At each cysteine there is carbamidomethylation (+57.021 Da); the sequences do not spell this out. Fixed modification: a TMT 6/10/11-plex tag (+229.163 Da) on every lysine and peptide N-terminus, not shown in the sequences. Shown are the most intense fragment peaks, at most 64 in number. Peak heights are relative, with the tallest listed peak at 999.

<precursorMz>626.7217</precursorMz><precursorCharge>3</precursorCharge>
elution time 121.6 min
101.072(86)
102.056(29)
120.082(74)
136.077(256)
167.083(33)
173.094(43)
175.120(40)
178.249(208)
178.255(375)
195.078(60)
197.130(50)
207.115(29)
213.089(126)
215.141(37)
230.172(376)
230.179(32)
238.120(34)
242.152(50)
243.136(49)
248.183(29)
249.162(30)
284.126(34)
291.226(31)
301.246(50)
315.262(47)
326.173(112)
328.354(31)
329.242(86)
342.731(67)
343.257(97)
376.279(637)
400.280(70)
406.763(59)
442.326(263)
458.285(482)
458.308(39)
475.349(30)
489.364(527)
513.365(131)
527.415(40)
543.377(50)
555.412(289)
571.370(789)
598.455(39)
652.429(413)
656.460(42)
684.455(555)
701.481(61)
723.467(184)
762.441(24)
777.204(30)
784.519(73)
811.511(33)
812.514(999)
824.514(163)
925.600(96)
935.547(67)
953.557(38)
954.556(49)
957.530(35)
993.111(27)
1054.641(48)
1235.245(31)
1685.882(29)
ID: IDILQIETAYLK (confident, 99%)
Molecular formula: C82[13C]8H150N16[15N]2O24 | Calculated mass: 1877.1279 Da | Mass error: +8.2 ppm | Backbone bonds with an ion: 11 of 11 | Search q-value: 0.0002 | Protein match: Uncharacterized protein (Dhaf_3732, B8FRI8) | Measured neutral mass: 1877.143 Da
Ion assignments:
376.279 y1+
489.364 y2+
652.429 y3+
723.467 y4+
824.514 y5+
953.557 y6+
343.257 b1+
458.285 b2+
571.370 b3+
684.455 b4+
812.514 b5+
925.600 b6+
1054.641 b7+
935.547 y6-H2O+
315.262 a1+
543.377 a3+
656.460 a4+
784.519 a5+
173.094 TA internal
215.141 IE-CO internal
242.152 LQ internal
243.136 IE internal
101.072 immonium Q
102.056 immonium E
136.077 immonium Y
230.172 intact tag

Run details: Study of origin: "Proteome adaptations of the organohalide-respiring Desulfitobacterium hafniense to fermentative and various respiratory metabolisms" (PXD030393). The sample under study is from Desulfitobacterium hafniense DCB-2. Conditions of this sample: strain: DCB-2; material: cells; extract: OFF-Gel peptide fraction; fraction: 01. Protease: trypsin. Spectra were acquired by HCD fragmentation; the instrument was Orbitrap Fusion Lumos.